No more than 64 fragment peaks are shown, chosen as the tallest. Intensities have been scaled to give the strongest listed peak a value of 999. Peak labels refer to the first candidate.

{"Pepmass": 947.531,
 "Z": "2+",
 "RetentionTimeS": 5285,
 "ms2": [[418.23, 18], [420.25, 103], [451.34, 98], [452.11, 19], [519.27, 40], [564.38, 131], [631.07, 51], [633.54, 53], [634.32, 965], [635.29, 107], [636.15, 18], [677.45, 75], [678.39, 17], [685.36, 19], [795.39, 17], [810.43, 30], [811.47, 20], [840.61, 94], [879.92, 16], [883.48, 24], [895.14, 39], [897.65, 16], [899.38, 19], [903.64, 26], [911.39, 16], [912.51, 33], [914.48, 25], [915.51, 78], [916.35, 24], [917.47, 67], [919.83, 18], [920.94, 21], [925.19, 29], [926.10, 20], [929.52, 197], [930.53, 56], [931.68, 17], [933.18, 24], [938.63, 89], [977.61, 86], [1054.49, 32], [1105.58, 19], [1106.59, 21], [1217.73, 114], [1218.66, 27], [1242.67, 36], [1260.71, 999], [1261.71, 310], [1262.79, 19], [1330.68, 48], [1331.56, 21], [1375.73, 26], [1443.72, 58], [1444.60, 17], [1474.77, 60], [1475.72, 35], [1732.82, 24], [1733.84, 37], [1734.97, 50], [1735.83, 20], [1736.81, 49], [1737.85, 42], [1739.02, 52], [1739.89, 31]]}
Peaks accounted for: 451.34 y1 +K[TMTpro], 564.38 y2 +L, 677.45 y3 +I, 840.61 y4 +Y, 977.61 y5 +H, 1106.59 y6 +E, 1260.71 y8 +PG, 631.07 y8 2+, 1375.73 y9 +D, 1474.77 y10 +V, 420.25 b1 +[TMTpro]-D, 519.27 b2 +V, 634.32 b3 +D, 917.47 b6 +PGE, 1054.49 b7 +H, 1217.73 b8 +Y, 1330.68 b9 +I, 1443.72 b10 +L, 1242.67 y8-H2O, 938.63 prec-H2O 2+, 635.29 b3 isotope, 678.39 y3 isotope, 1218.66 b8 isotope, 1261.71 y8 isotope, 1331.56 b9 isotope, 1444.60 b10 isotope, 1475.72 y10 isotope
Proposed peptide: [TMTpro]-DVDPGEHYILK[TMTpro] [99%]
Elemental formula: C74[13C]14H138N16[15N]4O25 | Calculated mass: 1893.0493 Da | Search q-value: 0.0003 | Taxon: Homo sapiens | Measured neutral mass: 1893.047 Da

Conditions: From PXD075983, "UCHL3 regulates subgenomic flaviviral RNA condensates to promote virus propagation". Sample species: Homo sapiens. Experimental condition: strain: HEK293; material: streptavidin pulldown of cell lysate; extract: biotinylated proteins (BASU proximity labelling, streptavidin enrichment); mixed conditions: ZIKV sfRNA-BoxB or control RNA motif, Zika virus or mock infection. Digestion of the proteins employed trypsin. Spectra from Q Exactive HF, fragmentation method CID. MS2 resolution: low (0.5 m/z tolerance).